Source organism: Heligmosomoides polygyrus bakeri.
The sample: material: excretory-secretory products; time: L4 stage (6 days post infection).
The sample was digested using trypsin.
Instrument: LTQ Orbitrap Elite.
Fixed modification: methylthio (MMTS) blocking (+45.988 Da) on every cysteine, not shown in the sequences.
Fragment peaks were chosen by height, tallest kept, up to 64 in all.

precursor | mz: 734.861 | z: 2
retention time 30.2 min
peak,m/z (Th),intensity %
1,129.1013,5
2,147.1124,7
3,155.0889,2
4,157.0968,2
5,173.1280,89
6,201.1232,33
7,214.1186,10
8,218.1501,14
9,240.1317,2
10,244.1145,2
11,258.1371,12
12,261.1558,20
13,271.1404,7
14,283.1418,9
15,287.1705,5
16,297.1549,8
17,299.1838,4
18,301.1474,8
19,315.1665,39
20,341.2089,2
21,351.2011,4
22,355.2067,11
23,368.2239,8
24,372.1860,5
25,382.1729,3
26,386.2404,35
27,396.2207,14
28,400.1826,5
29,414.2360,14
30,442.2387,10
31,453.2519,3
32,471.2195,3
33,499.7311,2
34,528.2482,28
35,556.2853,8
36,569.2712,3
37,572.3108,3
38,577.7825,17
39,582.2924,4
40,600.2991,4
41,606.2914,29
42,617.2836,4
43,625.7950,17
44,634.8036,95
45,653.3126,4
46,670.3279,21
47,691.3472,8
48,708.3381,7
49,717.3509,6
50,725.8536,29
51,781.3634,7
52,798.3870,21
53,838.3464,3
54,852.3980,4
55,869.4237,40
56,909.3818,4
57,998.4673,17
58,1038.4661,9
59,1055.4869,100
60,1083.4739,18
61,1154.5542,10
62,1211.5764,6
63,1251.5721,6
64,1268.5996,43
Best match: SIGGVGEAQNNSHAK (near certain, 99%)
Modified residues: none | Molecular formula: C59H97N21O23 | Calculated mass: 1467.7066 Da | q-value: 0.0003 | Observed mass: 1467.707 Da
Assigned peaks: 129.1013 y1-H2O, 147.1124 y1, 157.0968 int. GV, 173.1280 a2, 201.1232 b2, 214.1186 int. GGV, 218.1501 y2, 240.1317 b3-H2O, 271.1404 int. GGVG, 287.1705 a4, 297.1549 b4-H2O, 315.1665 b4, 355.2067 y3, 386.2404 a5, 396.2207 b5-H2O, 414.2360 b5, 442.2387 y4, 499.7311 y9(2+), 528.2482 y10(2+), 556.2853 y5, 569.2712 y11-NH3(2+), 577.7825 y11(2+), 582.2924 b7-H2O, 600.2991 b7, 606.2914 y12(2+), 617.2836 b13-H2O(2+), 625.7950 y13-H2O(2+), 634.8036 y13(2+), 670.3279 y6, 691.3472 y14(2+), 725.8536 p-H2O(2+), 781.3634 y7-NH3, 798.3870 y7, 852.3980 y8-NH3, 869.4237 y8, 998.4673 y9, 1038.4661 y10-NH3, 1055.4869 y10, 1154.5542 y11, 1211.5764 y12, 1251.5721 b13, 1268.5996 y13